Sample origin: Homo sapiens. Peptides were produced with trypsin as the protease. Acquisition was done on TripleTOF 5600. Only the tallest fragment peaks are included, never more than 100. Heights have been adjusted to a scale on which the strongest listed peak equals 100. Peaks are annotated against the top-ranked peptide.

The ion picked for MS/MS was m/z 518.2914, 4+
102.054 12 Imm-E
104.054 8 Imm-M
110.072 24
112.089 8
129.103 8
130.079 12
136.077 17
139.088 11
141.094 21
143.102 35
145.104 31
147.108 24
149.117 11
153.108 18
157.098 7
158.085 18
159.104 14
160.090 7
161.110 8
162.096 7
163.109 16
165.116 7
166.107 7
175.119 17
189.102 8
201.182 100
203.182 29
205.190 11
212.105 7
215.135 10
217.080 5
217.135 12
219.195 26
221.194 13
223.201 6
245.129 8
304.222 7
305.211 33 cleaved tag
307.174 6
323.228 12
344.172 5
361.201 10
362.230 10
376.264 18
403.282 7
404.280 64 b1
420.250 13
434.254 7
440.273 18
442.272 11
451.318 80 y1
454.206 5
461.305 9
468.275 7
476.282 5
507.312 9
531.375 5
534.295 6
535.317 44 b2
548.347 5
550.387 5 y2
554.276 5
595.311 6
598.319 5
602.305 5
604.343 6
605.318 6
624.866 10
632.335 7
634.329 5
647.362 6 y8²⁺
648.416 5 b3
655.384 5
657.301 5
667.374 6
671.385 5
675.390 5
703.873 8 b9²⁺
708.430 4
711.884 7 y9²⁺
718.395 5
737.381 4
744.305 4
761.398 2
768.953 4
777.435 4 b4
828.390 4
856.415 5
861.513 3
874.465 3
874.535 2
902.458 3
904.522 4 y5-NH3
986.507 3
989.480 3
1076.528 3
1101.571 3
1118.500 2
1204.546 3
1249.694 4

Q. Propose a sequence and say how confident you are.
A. (+304.21)-VMLESEREQNVK(+304.21) - 99%